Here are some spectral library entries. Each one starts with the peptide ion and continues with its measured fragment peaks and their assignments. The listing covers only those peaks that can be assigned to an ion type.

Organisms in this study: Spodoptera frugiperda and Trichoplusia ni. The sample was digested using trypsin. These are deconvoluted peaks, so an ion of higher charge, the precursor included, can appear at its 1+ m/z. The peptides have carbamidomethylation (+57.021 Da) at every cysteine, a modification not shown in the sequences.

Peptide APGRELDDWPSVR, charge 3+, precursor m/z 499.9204
141.102	3	a2
159.092	38	Imm-W
175.119	8	y1
229.640	22	y4^2
361.220	15	y3
427.703	2	b8^2
440.265	2	y4-H2O
441.248	3	y4-NH3
458.273	100	y4
644.353	12	y5
854.403	39	b8
1012.484	14	a9
1040.486	3	b9
1329.662	16	y11
1426.721	18	y12
Confidence: very strong, 99%

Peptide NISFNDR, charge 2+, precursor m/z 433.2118
120.081	2	Imm-F
175.119	15	y1
200.140	54	a2
207.113	4	internal-SF-CO
211.108	2	b2-NH3
228.135	5	b2
235.108	2	internal-SF
273.119	1	y2-NH3
290.146	2	y2
387.163	5	y3-NH3
404.188	6	y3
551.257	14	y4
621.263	4	y5-NH3
638.290	100	y5
751.371	3	y6
Confidence: very strong, 99%

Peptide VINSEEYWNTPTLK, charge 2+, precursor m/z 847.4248
129.102	4	y1-H2O
147.113	8	y1
174.087	6	internal-NS-CO
184.072	5	internal-NS-H2O
185.165	85	a2
199.108	4	internal-TP
202.082	15	internal-NS
213.160	38	b2
217.083	5	internal-SE
228.135	9	internal-IN
260.197	9	y2
294.182	6	internal-PTL-H2O
312.192	4	internal-PTL
313.115	10	internal-NSE-H2O
327.203	16	b3
331.125	10	internal-NSE
346.125	7	internal-SEE
361.243	6	y3
396.227	5	b4-H2O
402.179	4	internal-WNT
414.234	4	b4
440.287	13	y4-H2O
458.298	100	y4
460.170	13	internal-NSEE
541.335	6	y5-H2O
559.345	30	y5
565.245	5	internal-YWNT
655.382	4	y6-H2O
656.367	6	y6-NH3
673.390	39	y6
859.468	62	y7
1005.501	4	y8-NH3
1022.534	67	y8
1133.560	7	y9-H2O
1151.573	60	y9
1262.605	7	y10-H2O
1280.616	28	y10
1349.645	10	y11-H2O
1367.652	46	y11
1463.688	6	y12-H2O
1464.673	17	y12-NH3
1481.693	64	y12
Confidence: very strong, 99%

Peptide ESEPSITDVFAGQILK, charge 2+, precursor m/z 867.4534
129.103	5	y1-H2O
130.086	3	y1-NH3
147.113	6	y1
157.098	8	internal-PS-CO
167.082	12	internal-PS-H2O
173.129	4	internal-SI-CO
185.092	19	internal-PS
199.072	16	b2-H2O
201.124	3	internal-SI
217.082	7	b2
227.101	4	internal-EP
257.125	3	internal-AGQ
260.197	9	y2
328.114	10	b3-H2O
373.283	7	y3
399.227	5	internal-PSIT
404.194	5	internal-FAGQ
463.220	3	internal-TDVF
512.197	6	b5-H2O
514.251	15	internal-PSITD
558.362	23	y5
613.319	4	internal-PSITDV
625.287	4	b6-H2O
629.399	22	y6
776.468	40	y7
875.539	22	y8
990.565	38	y9
1091.610	100	y10
1204.698	21	y11
1291.725	32	y12
1388.781	77	y13
Confidence: very strong, 99%

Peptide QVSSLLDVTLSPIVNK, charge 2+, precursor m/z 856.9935
129.103	12	y1-H2O
200.139	85	a2
228.134	21	b2
261.156	34	y2
360.225	26	y3
384.190	23	b4-H2O
570.362	100	y5
657.397	32	y6
770.466	23	y7
871.523	67	y8
1085.624	31	y10
1198.727	85	y11
1485.855	26	y14
Confidence: very strong, 99%

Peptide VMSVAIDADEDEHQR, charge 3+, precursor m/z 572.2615
143.118	1	internal-VA-CO
157.134	11	internal-AI-CO
159.113	14	internal-SV-CO
171.113	1	internal-VA
175.119	3	y1
185.129	4	internal-AI
187.071	1	internal-DA
187.108	14	internal-SV
191.085	1	internal-MS-CO
201.069	1	internal-MS-H2O
203.122	36	a2
219.080	3	internal-MS
229.119	2	internal-ID
231.117	11	b2
240.134	1	internal-SVA-H2O
258.145	19	internal-SVA
300.139	7	b3-H2O
302.099	1	internal-DAD
303.178	5	y2
318.148	6	b3
389.183	3	internal-MSVA
398.174	1	y6-H2O^2
440.237	8	y3
569.279	9	y4
684.307	10	y5
733.828	1	y13-H2O^2
808.355	1	y14^2
813.350	14	y6
911.347	1	y7-NH3
928.375	28	y7
999.413	37	y8
1096.428	5	y9-H2O
1097.417	5	y9-NH3
1114.440	100	y9
1209.519	2	y10-H2O
1227.524	37	y10
1280.542	3	y11-H2O
1298.563	45	y11
1397.633	4	y12
1484.664	11	y13
Confidence: very strong, 99%